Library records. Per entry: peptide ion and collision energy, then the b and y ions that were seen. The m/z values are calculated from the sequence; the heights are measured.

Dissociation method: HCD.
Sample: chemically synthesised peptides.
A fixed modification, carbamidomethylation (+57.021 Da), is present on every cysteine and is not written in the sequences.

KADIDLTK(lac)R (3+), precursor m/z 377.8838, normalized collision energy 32
(175.119, 67) (y1)
(200.139, 4) (b2)
(238.645, 9) (y3^2+)
(295.187, 4) (y4^2+)
(315.166, 14) (b3)
(328.684, 1) (b6^2+)
(375.235, 63) (y2)
(379.208, 8) (b7^2+)
(428.250, 22) (b4)
(476.283, 100) (y3)
(479.266, 1) (b8^2+)
(543.277, 63) (b5)
(589.367, 23) (y4)
(656.361, 13) (b6)
(704.394, 3) (y5)

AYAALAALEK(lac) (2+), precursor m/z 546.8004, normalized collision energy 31
(235.108, 97) (b2)
(306.145, 100) (b3)
(348.177, 22) (y2)
(358.713, 7) (y6^2+)
(377.182, 37) (b4)
(394.232, 6) (y7^2+)
(461.261, 22) (y3)
(490.266, 11) (b5)
(511.282, 1) (y9^2+)
(532.298, 26) (y4)
(561.303, 4) (b6)
(603.335, 40) (y5)
(716.419, 31) (y6)
(787.456, 45) (y7)
(858.493, 92) (y8)

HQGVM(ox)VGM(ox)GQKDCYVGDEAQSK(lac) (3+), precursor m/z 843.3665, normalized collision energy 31
(110.071, 22) (y1^2+)
(266.125, 17) (b2)
(285.129, 1) (b5^2+)
(334.663, 5) (b6^2+)
(363.174, 3) (b7^2+)
(422.215, 13) (b4)
(436.691, 6) (b8^2+)
(569.250, 17) (b5)
(634.304, 7) (y5)
(668.318, 19) (b6)
(725.340, 12) (b7)
(806.353, 100) (y7)
(812.339, 6) (b14^2+)
(872.375, 15) (b8)
(905.421, 29) (y8)
(929.397, 6) (b9)
(1012.419, 11) (b18^2+)
(1057.455, 21) (b10)
(1068.484, 20) (y9)
(1228.515, 1) (y10)

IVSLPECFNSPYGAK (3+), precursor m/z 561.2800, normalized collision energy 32
(138.089, 9) (y3^2+)
(147.113, 100) (y1)
(213.160, 75) (b2)
(218.150, 16) (y2)
(268.147, 21) (y5^2+)
(275.171, 51) (y3)
(300.192, 87) (b3)
(311.663, 7) (y6^2+)
(413.276, 29) (b4)
(510.329, 5) (b5)
(522.234, 7) (y9^2+)
(535.287, 87) (y5)
(586.756, 9) (y10^2+)
(622.320, 93) (y6)
(635.282, 44) (y11^2+)
(691.824, 14) (y12^2+)
(736.362, 67) (y7)
(883.431, 36) (y8)
(1043.462, 50) (y9)

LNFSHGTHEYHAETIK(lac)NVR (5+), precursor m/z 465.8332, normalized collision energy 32
(137.597, 1) (y2^2+)
(175.119, 36) (y1)
(194.619, 1) (y3^2+)
(228.134, 26) (b2)
(268.164, 1) (y6^3+)
(274.187, 31) (y2)
(294.677, 13) (y4^2+)
(351.219, 3) (y5^2+)
(375.203, 2) (b3)
(388.230, 100) (y3)
(396.181, 2) (b10^3+)
(401.743, 1) (y6^2+)
(441.867, 2) (b11^3+)
(447.714, 1) (b8^2+)
(462.235, 1) (b4)
(465.546, 5) (b12^3+)
(501.783, 1) (y8^2+)
(508.560, 15) (b13^3+)
(512.236, 3) (b9^2+)
(523.599, 1) (y12^3+)
(542.243, 19) (b14^3+)
(557.281, 1) (y13^3+)
(576.288, 1) (y14^3+)
(579.938, 2) (b15^3+)
(588.346, 65) (y4)
(593.767, 1) (b10^2+)
(621.975, 3) (y15^3+)
(650.985, 1) (y16^3+)
(651.844, 1) (y10^2+)
(656.315, 1) (b6)
(662.297, 11) (b11^2+)
(697.815, 8) (b12^2+)
(700.008, 1) (y17^3+)
(701.430, 2) (y5)
(716.365, 1) (y11^2+)
(762.337, 19) (b13^2+)
(802.478, 4) (y6)
(812.861, 21) (b14^2+)
(863.929, 1) (y14^2+)
(869.403, 2) (b15^2+)
(894.422, 1) (b8)
(931.521, 1) (y7)
(932.458, 1) (y15^2+)
(1002.558, 1) (y8)
(1023.464, 2) (b9)
(1026.482, 1) (b17^2+)
(1139.617, 1) (y9)
(1186.528, 1) (b10)
(1323.587, 1) (b11)

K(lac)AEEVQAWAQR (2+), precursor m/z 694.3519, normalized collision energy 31
(175.119, 29) (y1)
(272.160, 84) (b2)
(303.178, 21) (y2)
(374.215, 49) (y3)
(401.203, 59) (b3)
(429.733, 1) (y7^2+)
(494.254, 2) (y8^2+)
(530.246, 31) (b4)
(543.267, 3) (b9^2+)
(560.294, 34) (y4)
(607.296, 1) (b10^2+)
(629.314, 8) (b5)
(631.331, 46) (y5)
(757.373, 5) (b6)
(759.390, 74) (y6)
(828.410, 7) (b7)
(858.458, 49) (y7)
(987.501, 41) (y8)
(1014.489, 2) (b8)
(1116.543, 100) (y9)
(1187.580, 43) (y10)

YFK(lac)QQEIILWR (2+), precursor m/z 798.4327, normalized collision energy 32
(175.119, 60) (y1)
(311.139, 12) (b2)
(361.198, 48) (y2)
(384.190, 1) (b5^2+)
(474.282, 58) (y3)
(511.255, 55) (b3)
(587.366, 38) (y4)
(618.337, 2) (b9^2+)
(639.314, 5) (b4)
(643.367, 4) (y9^2+)
(700.450, 16) (y5)
(767.372, 5) (b5)
(829.493, 41) (y6)
(896.415, 1) (b6)
(957.552, 77) (y7)
(1085.610, 100) (y8)
(1285.726, 57) (y9)
(1432.795, 5) (y10)

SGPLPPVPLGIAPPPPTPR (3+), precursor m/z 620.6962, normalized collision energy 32
(145.061, 1) (b2)
(175.119, 4) (y1)
(242.114, 40) (b3)
(272.172, 3) (y2)
(284.166, 18) (y5^2+)
(332.692, 29) (y6^2+)
(355.198, 13) (b4)
(373.219, 1) (y3)
(381.219, 53) (y7^2+)
(416.737, 2) (y8^2+)
(470.272, 7) (y4)
(549.303, 2) (b6)
(558.332, 1) (y11^2+)
(567.325, 25) (y5)
(606.859, 3) (y12^2+)
(648.372, 21) (b7)
(656.393, 1) (y13^2+)
(664.378, 34) (y6)
(704.919, 1) (y14^2+)
(753.446, 28) (y15^2+)
(761.430, 100) (y7)
(832.468, 14) (y8)
(858.508, 2) (b9)
(858.514, 2) (y17^2+)
(915.530, 23) (b10)
(945.552, 2) (y9)
(1002.573, 7) (y10)
(1028.614, 6) (b11)
(1099.651, 8) (b12)
(1115.657, 1) (y11)
(1212.710, 7) (y12)
(1408.831, 1) (y14)

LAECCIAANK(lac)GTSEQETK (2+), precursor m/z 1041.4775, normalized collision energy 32
(147.113, 3) (y1)
(185.128, 28) (b2)
(248.160, 19) (y2)
(314.171, 37) (b3)
(377.203, 16) (y3)
(505.262, 25) (y4)
(634.304, 5) (y5)
(721.336, 35) (y6)
(822.384, 39) (y7)
(853.380, 6) (b15^2+)
(879.405, 90) (y8)
(1003.434, 6) (b9)
(1079.521, 69) (y9)
(1193.564, 46) (y10)
(1264.602, 73) (y11)
(1335.639, 100) (y12)
(1361.619, 3) (b12)
(1448.723, 21) (y13)

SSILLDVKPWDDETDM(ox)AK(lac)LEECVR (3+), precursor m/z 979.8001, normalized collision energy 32
(175.071, 3) (b2)
(175.119, 100) (y1)
(274.187, 11) (y2)
(288.155, 61) (b3)
(346.655, 3) (y5^2+)
(401.239, 72) (b4)
(514.324, 15) (b5)
(538.774, 9) (y8^2+)
(570.327, 2) (b10^2+)
(629.350, 14) (b6)
(728.419, 9) (b7)
(784.850, 18) (y12^2+)
(805.387, 4) (y6)
(953.567, 4) (b9)
(966.948, 21) (b17^2+)
(1254.673, 16) (b11)
(1369.700, 2) (b12)
(1382.164, 1) (y22^2+)
(1498.742, 2) (b13)
(1932.890, 1) (b17)

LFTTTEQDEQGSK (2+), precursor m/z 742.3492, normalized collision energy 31
(147.113, 32) (y1)
(234.145, 50) (y2)
(261.160, 100) (b2)
(291.166, 32) (y3)
(362.207, 25) (b3)
(396.180, 5) (y7^2+)
(419.225, 25) (y4)
(460.701, 3) (y8^2+)
(463.255, 2) (b4)
(511.225, 8) (y9^2+)
(548.267, 23) (y5)
(561.749, 4) (y10^2+)
(564.303, 1) (b5)
(612.273, 2) (y11^2+)
(663.294, 28) (y6)
(791.353, 45) (y7)
(821.404, 1) (b7)
(920.396, 45) (y8)
(936.431, 3) (b8)
(1021.443, 54) (y9)
(1122.491, 34) (y10)
(1193.532, 1) (b10)
(1223.539, 44) (y11)
(1370.607, 1) (y12)

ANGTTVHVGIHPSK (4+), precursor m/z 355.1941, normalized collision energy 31
(147.113, 35) (y1)
(166.102, 26) (y3^2+)
(234.145, 33) (y2)
(234.632, 19) (y4^2+)
(292.168, 4) (y8^3+)
(319.685, 9) (y6^2+)
(331.198, 100) (y3)
(358.873, 13) (y10^3+)
(369.219, 12) (y7^2+)
(392.556, 35) (y11^3+)
(411.563, 13) (y12^3+)
(437.748, 95) (y8^2+)
(468.257, 11) (y4)
(487.283, 22) (y9^2+)
(537.806, 40) (y10^2+)
(588.330, 22) (y11^2+)
(616.841, 51) (y12^2+)
(638.362, 50) (y6)
(737.430, 18) (y7)
(874.489, 16) (y8)
(973.558, 2) (y9)

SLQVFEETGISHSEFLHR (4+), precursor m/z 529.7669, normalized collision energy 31
(175.119, 100) (y1)
(201.123, 57) (b2)
(312.178, 15) (y2)
(329.182, 50) (b3)
(338.170, 18) (y8^3+)
(375.865, 7) (y9^3+)
(394.706, 2) (y6^2+)
(394.872, 5) (y10^3+)
(425.262, 12) (y3)
(428.555, 7) (y11^3+)
(463.236, 16) (y7^2+)
(506.752, 60) (y8^2+)
(563.294, 14) (y9^2+)
(572.330, 24) (y4)
(591.804, 56) (y10^2+)
(642.328, 61) (y11^2+)
(701.373, 25) (y5)
(706.849, 53) (y12^2+)
(771.371, 38) (y13^2+)
(788.405, 41) (y6)
(844.905, 23) (y14^2+)
(846.399, 8) (b15^2+)
(925.464, 20) (y7)
(958.469, 4) (y16^2+)
(1012.496, 21) (y8)
(1182.601, 4) (y10)